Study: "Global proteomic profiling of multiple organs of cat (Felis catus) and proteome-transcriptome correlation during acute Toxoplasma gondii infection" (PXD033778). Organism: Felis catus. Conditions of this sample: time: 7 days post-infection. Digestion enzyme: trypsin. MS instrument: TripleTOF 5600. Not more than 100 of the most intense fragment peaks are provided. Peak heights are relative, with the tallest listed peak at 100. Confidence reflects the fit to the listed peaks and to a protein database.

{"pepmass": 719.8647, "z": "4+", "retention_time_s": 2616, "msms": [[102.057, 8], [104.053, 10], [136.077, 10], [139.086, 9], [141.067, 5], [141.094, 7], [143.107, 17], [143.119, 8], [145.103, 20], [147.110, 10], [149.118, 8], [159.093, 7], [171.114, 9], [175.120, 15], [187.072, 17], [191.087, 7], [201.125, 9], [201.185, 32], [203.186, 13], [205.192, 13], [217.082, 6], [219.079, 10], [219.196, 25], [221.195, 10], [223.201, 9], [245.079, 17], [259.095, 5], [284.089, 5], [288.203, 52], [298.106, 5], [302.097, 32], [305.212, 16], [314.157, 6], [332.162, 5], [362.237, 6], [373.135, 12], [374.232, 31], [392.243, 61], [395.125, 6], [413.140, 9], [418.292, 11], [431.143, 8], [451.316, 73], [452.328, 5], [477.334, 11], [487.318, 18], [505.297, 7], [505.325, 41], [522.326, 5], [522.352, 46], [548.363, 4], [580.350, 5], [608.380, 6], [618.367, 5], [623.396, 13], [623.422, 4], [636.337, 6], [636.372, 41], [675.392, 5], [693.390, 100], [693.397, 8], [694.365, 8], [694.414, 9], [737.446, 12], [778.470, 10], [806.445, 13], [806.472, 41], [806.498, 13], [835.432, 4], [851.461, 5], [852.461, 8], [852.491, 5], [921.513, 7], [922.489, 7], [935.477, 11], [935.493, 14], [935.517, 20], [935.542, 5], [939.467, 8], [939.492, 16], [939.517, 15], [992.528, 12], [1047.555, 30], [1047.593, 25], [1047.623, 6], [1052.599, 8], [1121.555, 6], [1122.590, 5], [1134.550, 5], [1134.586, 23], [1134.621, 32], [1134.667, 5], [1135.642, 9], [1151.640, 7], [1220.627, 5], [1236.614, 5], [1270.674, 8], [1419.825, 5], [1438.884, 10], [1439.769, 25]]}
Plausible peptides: {"(+304.21)-SIMGLEGEDEGAISMLSDNTAK(+304.21)": 0.99}
Elemental formula: C106[13C]14H202N30[15N]2O44S2; Matched intensity: 45%; Cleavages seen: 16 of 21; From protein: Sec1 family domain containing 1 (SCFD1, A0ABI7YZY4); Protein positions: 359-380
Assigned peaks:
104.053: M immonium
284.089: internal GED-H2O
302.097: internal GED
305.212: tag ion
332.162: internal ISM
373.135: internal DEGA
392.243: b1
431.143: internal EGED
451.316: y1
477.334: a2
487.318: b2-H2O
505.325: b2
522.352: y2
608.380: a3
618.367: b3-H2O
623.396: y3
636.372: b3
675.392: b4-H2O
693.390: b4
737.446: y4
806.472: b5
835.432: y5-NH3
852.461: y5
922.489: y6-NH3
935.517: b6
939.517: y6
992.528: b7
1052.599: y7
1236.614: b9
1270.674: y9